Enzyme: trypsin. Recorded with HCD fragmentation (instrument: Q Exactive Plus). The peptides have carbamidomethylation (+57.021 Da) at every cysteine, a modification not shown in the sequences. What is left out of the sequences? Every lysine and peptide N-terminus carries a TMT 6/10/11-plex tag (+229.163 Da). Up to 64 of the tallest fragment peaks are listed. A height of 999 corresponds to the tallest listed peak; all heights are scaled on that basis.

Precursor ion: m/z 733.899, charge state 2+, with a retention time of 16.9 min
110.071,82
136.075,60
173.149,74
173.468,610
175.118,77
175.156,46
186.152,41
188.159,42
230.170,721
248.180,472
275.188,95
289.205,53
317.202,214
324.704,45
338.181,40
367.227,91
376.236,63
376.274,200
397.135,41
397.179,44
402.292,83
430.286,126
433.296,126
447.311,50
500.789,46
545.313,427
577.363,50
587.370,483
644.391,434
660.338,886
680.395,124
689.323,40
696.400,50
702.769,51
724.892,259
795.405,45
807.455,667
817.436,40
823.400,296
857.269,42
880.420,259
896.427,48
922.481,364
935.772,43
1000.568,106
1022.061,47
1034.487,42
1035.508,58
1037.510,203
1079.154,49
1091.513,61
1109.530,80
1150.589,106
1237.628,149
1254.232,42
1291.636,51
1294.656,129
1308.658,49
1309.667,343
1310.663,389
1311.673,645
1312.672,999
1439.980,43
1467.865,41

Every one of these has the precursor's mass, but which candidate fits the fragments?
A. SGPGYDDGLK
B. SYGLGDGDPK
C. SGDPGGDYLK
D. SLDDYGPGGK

SLDDYGPGGK, labeled D.

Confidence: 99%
Ion assignments: {"Imm-Y": 136.075, "whole tag": 230.170, "a1": 289.205, "b1": 317.202, "y1": 376.274, "a2": 402.292, "b2": 430.286, "y2": 433.296, "b3": 545.313, "y4": 587.370, "y5": 644.391, "b4": 660.338, "prec-18^2": 724.892, "a5": 795.405, "y6": 807.455, "b5": 823.400, "b6": 880.420, "y7": 922.481, "b8": 1034.487, "y8": 1037.510, "b9": 1091.513, "y9": 1150.589}